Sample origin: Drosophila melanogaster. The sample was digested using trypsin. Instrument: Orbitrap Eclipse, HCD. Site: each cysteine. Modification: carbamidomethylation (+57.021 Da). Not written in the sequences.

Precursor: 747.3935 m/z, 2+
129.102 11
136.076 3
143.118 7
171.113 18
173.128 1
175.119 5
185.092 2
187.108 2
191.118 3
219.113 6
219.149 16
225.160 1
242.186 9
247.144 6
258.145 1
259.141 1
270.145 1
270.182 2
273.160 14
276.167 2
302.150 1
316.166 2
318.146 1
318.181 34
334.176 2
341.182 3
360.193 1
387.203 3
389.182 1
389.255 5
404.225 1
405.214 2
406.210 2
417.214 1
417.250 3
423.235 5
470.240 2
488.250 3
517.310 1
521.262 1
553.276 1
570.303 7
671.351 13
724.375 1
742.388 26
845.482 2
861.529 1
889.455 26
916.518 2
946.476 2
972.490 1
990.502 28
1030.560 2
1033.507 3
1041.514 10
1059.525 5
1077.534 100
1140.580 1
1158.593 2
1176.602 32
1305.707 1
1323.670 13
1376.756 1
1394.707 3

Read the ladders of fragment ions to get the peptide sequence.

The precursor at m/z 747.3935 with charge 2+ has a neutral mass of 1492.772 Da.

Here is the y series, read from the C-terminus and starting from water plus a proton (19.018):
y1 175.119: +156.101 = R
y2 276.167: +101.048 = T
y3 423.235: +147.068 = F
y4 570.303: +147.068 = F
y5 671.351: +101.048 = T
y6 742.388: +71.037 = A
y7 889.455: +147.067 = F
y8 990.502: +101.047 = T
y9 1077.534: +87.032 = S
y10 1176.602: +99.068 = V
y11 1323.670: +147.068 = F
y12 1394.707: +71.037 = A
Between the last y ion and the whole peptide (MH+): 99.07 = V

b series from the N-terminal end, starting value H+ (1.007):
b2 171.113: +170.106 = maybe A + V, or G + L/I; order not shown
b3 318.181: +147.068 = F
b4 417.250: +99.069 = V

Matched to VAFVSTFATFFTR, 1492.771 Da calc.

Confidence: confident
Peak identities:
175.119	y1
276.167	y2
423.235	y3
570.303	y4
671.351	y5
742.388	y6
889.455	y7
990.502	y8
1077.534	y9
1176.602	y10
1323.670	y11
1394.707	y12
171.113	b2
318.181	b3
417.250	b4
259.141	y2-NH3
406.210	y3-NH3
553.276	y4-NH3
724.375	y6-H2O
972.490	y8-H2O
1059.525	y9-H2O
1158.593	y10-H2O
143.118	a2
389.255	a4
187.108	int. VS
191.118	int. AF-CO
219.113	int. AF
219.149	int. FV-CO
247.144	int. FV
316.166	int. FVS-H2O
334.176	int. FVS
405.214	int. AFVS